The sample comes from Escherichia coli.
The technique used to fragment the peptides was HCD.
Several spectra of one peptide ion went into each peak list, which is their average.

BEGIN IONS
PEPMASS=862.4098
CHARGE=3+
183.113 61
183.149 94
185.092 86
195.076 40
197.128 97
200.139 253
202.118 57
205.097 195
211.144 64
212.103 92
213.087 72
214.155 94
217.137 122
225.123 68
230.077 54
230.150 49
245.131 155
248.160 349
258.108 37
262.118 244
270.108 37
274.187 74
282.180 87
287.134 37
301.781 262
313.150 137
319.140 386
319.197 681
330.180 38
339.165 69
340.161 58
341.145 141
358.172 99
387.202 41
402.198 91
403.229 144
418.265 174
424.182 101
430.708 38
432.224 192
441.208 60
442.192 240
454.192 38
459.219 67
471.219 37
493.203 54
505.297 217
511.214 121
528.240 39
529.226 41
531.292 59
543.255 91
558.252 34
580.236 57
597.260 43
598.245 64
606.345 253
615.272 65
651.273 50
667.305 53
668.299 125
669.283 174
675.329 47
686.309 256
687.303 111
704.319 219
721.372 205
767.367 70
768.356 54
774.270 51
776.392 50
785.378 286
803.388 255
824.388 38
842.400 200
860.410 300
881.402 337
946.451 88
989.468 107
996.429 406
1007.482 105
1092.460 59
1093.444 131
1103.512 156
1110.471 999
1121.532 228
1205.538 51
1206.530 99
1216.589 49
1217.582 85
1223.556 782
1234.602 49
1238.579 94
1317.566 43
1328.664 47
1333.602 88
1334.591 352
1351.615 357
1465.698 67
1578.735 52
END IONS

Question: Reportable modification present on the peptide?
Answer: Affirmative: carbamidomethylation on C18.

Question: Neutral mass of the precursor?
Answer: 2584.208 Da, the result of (m/z minus 1.00728) times 3.

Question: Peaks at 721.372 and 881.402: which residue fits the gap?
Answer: The match is cysteine (C) with carbamidomethylation: gap 160.030, residue mass 160.031.

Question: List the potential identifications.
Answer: QTGATSSAVGFNIQLNDC(cam)DTSVATK (0.99)

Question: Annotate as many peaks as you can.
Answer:
* 202.12 = a2
* 205.10 = internal-GF
* 212.10 = b2-H2O
* 213.09 = b2-NH3
* 230.08 = internal-ND
* 230.15 = y2-H2O
* 248.16 = y2
* 262.12 = internal-FN
* 270.11 = b3-NH3
* 287.13 = b3
* 319.14 = internal-GFN
* 319.20 = y3
* 330.18 = a4
* 340.16 = b4-H2O
* 341.15 = b4-NH3
* 358.17 = b4
* 418.27 = y4
* 432.22 = internal-GFNI
* 441.21 = y8(2+)
* 442.19 = b5-NH3
* 459.22 = b5
* 471.22 = internal-QLND
* 505.30 = y5
* 528.24 = b6-H2O
* 529.23 = b6-NH3
* 606.35 = y6
* 615.27 = b7-H2O
* 667.31 = y12-H2O(2+)
* 686.31 = b8-H2O
* 687.30 = b8-H2O isotope
* 704.32 = b8
* 721.37 = y7
* 785.38 = b9-H2O
* 803.39 = b9
* 842.40 = b10-H2O
* 860.41 = b10
* 881.40 = y8
* 989.47 = b11-H2O
* 996.43 = y9
* 1007.48 = b11
* 1092.46 = y10-H2O
* 1093.44 = y10-NH3
* 1103.51 = b12-H2O
* 1110.47 = y10
* 1205.54 = y11-H2O
* 1206.53 = y11-NH3
* 1216.59 = b13-H2O
* 1217.58 = b13-NH3
* 1223.56 = y11
* 1234.60 = b13
* 1333.60 = y12-H2O
* 1334.59 = y12-NH3
* 1351.62 = y12
* 1578.74 = y14

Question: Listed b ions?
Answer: b3, b4, b5, b8, b9, b10, b11 and b13.

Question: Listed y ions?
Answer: y2, y3, y4, y5, y6, y7, y8, y9, y10, y11, y12 and y14.

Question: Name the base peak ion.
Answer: The peak at m/z 1110.471 belongs to y10, i.e. the last 10 residues (NDCDTSVATK), charge 1+.